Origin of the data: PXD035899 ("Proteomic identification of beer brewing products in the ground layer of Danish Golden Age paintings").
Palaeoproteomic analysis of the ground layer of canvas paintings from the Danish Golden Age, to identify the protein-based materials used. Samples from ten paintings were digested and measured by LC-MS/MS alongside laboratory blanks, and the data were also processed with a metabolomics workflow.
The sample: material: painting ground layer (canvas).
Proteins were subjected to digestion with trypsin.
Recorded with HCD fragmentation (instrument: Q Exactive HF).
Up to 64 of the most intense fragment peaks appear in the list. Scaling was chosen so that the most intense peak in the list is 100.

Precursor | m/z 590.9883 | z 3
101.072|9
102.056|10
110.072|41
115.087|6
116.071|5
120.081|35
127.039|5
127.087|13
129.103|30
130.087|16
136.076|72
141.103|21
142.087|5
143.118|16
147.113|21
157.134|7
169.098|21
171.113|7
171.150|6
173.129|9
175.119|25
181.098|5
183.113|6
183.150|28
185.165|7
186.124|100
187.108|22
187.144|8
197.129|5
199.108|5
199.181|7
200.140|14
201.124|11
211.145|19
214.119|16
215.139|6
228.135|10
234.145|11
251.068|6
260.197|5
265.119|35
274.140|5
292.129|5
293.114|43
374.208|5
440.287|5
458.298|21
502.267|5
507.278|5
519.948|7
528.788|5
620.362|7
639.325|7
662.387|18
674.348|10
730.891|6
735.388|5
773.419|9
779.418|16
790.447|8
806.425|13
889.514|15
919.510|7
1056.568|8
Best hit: NVPLYQHLADLSK(+58.01)SK
How sure: moderate
Alternative assignments: n/a
Precursor neutral mass: 1769.943 Da
Ions assigned: 147.113 [y1], 234.145 [y2], 507.278 [y4], 620.362 [y5], 735.388 [y6], 806.425 [y7], 919.510 [y8], 1056.568 [y9], 528.788 [y9^2], 674.348 [y11^2], 730.891 [y12^2], 779.418 [y13^2], 519.948 [y13^3], 214.119 [b2], 129.103 [y1-H2O], 130.087 [y1-NH3], 186.124 [a2], 374.208 [internal PLY], 502.267 [internal PLYQ], 639.325 [internal PLYQH], 101.072 [imm. Q], 110.072 [imm. H], 136.076 [imm. Y]